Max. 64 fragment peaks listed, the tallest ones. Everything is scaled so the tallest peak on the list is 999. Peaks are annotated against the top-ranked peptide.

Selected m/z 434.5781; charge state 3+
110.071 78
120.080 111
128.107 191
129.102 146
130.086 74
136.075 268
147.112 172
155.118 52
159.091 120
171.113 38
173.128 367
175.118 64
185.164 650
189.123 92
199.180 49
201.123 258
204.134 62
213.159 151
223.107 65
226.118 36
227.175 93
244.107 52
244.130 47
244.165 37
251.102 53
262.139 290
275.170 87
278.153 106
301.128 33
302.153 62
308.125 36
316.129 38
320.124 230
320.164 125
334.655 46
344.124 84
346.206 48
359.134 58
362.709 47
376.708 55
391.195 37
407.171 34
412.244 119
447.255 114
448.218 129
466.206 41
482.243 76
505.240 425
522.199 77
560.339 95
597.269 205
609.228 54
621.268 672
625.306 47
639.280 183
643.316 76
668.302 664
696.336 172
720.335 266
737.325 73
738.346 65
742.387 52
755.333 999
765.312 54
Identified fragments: [(110.071, "immonium H"), (129.102, "y1-18"), (130.086, "y1-17"), (136.075, "immonium Y"), (147.112, "y1"), (204.134, "y2"), (275.170, "y3"), (301.128, "b2"), (346.206, "y4"), (447.255, "y5"), (560.339, "y6"), (625.306, "b6-18"), (643.316, "b6"), (742.387, "b7")]
Proposed peptides:
  YHIGTAVLTAAGK 0.90
Elemental formula: C59H96N16O17; Calculated mass: 1300.7139 Da; Explained intensity: 14%; Cleavages seen: 8 of 12; Measured neutral mass: 1300.712 Da; Residues whose order the peaks leave open: Y1-H2, I3-A6

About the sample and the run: The proteins had been digested by trypsin. Fragmentation technique: HCD.